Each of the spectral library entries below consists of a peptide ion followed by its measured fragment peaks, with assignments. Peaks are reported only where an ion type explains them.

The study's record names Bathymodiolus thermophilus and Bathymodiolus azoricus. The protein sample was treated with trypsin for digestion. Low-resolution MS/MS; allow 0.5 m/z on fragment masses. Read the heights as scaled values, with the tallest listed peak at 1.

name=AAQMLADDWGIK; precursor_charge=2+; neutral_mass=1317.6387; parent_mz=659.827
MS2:
271.2 / 0.075 <b3>
317.3 / 0.088 <y3>
402.4 / 0.122 <b4>
498.4 / 0.107 <b5-NH3>
503.3 / 0.126 <y4>
515.1 / 0.450 <b5>
516.2 / 0.091 <b5 iso1>
569.3 / 0.095 <b6-NH3>
580.0 / 0.270 <y10-H2O(2+)>
586.3 / 0.279 <b6>
587.3 / 0.108 <b6 iso1>
588.7 / 0.232 <y10(2+)>
618.4 / 0.142 <y5>
650.9 / 0.457 <precursor-H2O(2+)>
701.4 / 0.091 <b7>
733.4 / 0.522 <y6>
734.4 / 0.124 <y6 iso1>
804.4 / 1.000 <y7>
805.5 / 0.398 <y7 iso1>
917.5 / 0.398 <y8>
918.5 / 0.165 <y8 iso1>
1002.4 / 0.142 <b9>
1048.5 / 0.186 <y9>
1172.6 / 0.284 <b11>
1173.6 / 0.101 <b11 iso1>
//
Estimated confidence: 0.99

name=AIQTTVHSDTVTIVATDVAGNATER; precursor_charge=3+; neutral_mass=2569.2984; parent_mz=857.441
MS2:
476.3 / 0.125 <y4>
590.3 / 0.297 <y5>
630.3 / 0.103 <y6-NH3>
647.3 / 1.000 <y6>
648.4 / 0.188 <y6 iso1>
718.4 / 0.343 <y7>
733.9 / 0.107 <b14(2+)>
769.5 / 0.111 <b15(2+)>
811.2 / 0.115 <b16-H2O(2+)>
817.5 / 0.193 <y8>
868.7 / 0.134 <b17-H2O(2+)>
877.6 / 0.221 <b17(2+)>
927.2 / 0.319 <b18(2+)>
932.5 / 0.166 <y9>
953.6 / 0.478 <b9>
962.7 / 0.494 <b19(2+)>
991.1 / 0.248 <b20(2+)>
1033.5 / 0.152 <y10>
1048.2 / 0.166 <b21(2+)>
1083.7 / 0.554 <b22(2+)>
1153.6 / 0.103 <b11>
1198.9 / 0.148 <b24(2+)>
1367.6 / 0.172 <b13>
//
Estimated confidence: 0.99

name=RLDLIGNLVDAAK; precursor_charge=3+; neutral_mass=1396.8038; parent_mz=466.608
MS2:
306.4 / 0.136 <b5(2+)>
334.9 / 0.074 <b6(2+)>
365.8 / 0.109 <y7(2+)>
391.8 / 0.089 <b7(2+)>
394.4 / 0.195 <y8(2+)>
404.3 / 0.263 <y4>
405.3 / 0.045 <y4 iso1>
439.6 / 0.098 <b8-H2O(2+)>
448.4 / 1.000 <b8(2+)>
460.7 / 0.046 <precursor-H2O(3+)>
498.2 / 0.418 <b9(2+)>
503.3 / 0.881 <y5>
504.2 / 0.145 <y5 iso1>
611.5 / 0.261 <b5>
616.4 / 0.087 <y6>
626.6 / 0.059 <b12(2+)>
668.5 / 0.077 <b6>
730.5 / 0.045 <y7>
770.4 / 0.152 <y8-NH3>
771.5 / 0.069 <y8-NH3 iso1>
782.5 / 0.208 <b7>
783.6 / 0.114 <b7 iso1>
787.5 / 0.123 <y8>
788.4 / 0.054 <y8 iso1>
//
Estimated confidence: 0.99